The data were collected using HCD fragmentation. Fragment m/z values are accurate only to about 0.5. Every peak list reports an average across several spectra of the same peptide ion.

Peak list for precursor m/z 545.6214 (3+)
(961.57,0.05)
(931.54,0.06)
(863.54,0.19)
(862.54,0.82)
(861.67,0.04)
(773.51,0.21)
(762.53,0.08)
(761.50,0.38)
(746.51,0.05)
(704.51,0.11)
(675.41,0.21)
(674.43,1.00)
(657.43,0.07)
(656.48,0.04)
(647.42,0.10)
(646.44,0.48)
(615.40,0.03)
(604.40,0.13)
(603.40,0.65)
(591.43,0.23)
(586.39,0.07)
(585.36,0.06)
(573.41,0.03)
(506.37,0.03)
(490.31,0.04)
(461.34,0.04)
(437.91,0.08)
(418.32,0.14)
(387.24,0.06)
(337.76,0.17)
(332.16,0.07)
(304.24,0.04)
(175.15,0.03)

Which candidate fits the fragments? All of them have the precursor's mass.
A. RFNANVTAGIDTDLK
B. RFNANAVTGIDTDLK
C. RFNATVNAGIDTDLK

Answer: B
Count the b and y ions that match: 9 for A, 15 for B and 8 for C.

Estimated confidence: confident, 99%
Assignments: 591.43 (y5); 704.51 (y6); 761.50 (y7); 862.54 (y8); 961.57 (y9); 304.24 (b2); 418.32 (b3); 603.40 (b5); 674.43 (b6); 337.76 (b6++); 773.51 (b7); 387.24 (b7++); 437.91 (b8++); 931.54 (b9); 573.41 (y5-H2O); 585.36 (b5-H2O); 586.39 (b5-NH3); 656.48 (b6-H2O); 461.34 (a4); 646.44 (a6); 604.40 (b5 iso1); 675.41 (b6 iso1); 762.53 (y7 iso1); 863.54 (y8 iso1)